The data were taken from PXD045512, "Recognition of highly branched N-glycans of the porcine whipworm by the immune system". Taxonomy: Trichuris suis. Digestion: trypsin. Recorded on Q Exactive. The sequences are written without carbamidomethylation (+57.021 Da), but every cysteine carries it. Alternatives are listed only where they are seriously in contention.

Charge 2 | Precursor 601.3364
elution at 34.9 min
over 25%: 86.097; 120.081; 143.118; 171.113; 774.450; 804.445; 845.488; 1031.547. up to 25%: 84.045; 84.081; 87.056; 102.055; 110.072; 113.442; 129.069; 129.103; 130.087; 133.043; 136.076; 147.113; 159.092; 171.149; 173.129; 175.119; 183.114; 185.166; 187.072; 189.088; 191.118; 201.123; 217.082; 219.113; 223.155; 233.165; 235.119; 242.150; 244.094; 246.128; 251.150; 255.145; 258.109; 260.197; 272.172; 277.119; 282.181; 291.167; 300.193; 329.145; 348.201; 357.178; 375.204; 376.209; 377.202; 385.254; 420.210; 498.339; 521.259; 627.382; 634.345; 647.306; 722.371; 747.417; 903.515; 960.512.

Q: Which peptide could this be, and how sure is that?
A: AVADAFEIIPR, probability 90%

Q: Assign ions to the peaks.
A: 84.045 imm(E-H2O), 86.097 imm(L/I), 102.055 imm(E), 120.081 imm(F), 143.118 a2, 171.113 b2, 175.119 y1, 187.072 internal AD, 191.118 internal AF-CO, 219.113 internal AF, 242.150 b3, 255.145 y2-NH3, 258.109 internal ADA, 272.172 y2, 277.119 internal FE, 357.178 b4, 385.254 y3, 498.339 y4, 627.382 y5, 774.450 y6, 845.488 y7, 960.512 y8, 1031.547 y9
Likely interfering peptide: LSVVGILTEGSK, charge 2, m/z 601.86; its peaks: 147.113 y1, 201.123 b2, 291.167 y3, 300.193 b3, 420.210 y4, 521.259 y5, 634.345 y6, 804.445 y8, 903.515 y9